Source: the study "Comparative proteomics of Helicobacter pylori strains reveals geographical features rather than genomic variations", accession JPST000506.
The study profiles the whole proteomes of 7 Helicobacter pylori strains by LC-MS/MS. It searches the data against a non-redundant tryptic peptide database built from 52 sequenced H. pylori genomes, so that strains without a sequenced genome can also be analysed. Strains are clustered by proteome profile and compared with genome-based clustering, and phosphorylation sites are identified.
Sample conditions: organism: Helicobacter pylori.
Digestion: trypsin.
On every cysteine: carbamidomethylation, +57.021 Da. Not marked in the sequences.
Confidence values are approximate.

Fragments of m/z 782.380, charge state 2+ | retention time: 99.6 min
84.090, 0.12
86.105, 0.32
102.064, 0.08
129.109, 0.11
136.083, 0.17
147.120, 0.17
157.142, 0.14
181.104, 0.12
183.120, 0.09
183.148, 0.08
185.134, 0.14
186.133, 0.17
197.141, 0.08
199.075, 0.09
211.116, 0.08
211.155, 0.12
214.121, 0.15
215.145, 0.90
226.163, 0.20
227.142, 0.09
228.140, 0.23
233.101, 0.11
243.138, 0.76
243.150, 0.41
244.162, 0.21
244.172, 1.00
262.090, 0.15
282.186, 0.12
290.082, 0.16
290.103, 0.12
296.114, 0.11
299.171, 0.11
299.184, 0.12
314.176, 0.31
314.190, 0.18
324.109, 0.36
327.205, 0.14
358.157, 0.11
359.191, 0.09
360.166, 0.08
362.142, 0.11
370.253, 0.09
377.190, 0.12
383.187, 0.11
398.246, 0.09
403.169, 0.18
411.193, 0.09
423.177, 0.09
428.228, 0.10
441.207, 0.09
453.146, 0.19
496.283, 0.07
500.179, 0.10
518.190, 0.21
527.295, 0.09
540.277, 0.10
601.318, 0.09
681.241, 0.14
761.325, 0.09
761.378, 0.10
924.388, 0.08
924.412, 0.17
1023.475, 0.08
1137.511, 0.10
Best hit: LEALNVYCEIDPK
Probability correct: 99%
Formula: C69H110N16O23S; Calculated monoisotopic mass: 1562.7650 Da; Bonds covered: 9 of 12; Observed mass: 1562.745 Da; Order taken from the database: L1-E2, E9-I10, P12-K13
Labelled peaks: 244.162 y2; 359.191 y3; 601.318 y5; 761.325 y6; 924.412 y7; 1023.475 y8; 1137.511 y9; 243.138 b2; 314.176 b3; 227.142 y2-NH3; 215.145 a2; 299.171 int. ALN; 327.205 int. LNV; 358.157 int. EID; 403.169 int. CEI; 453.146 int. YCE; 518.190 int. CEID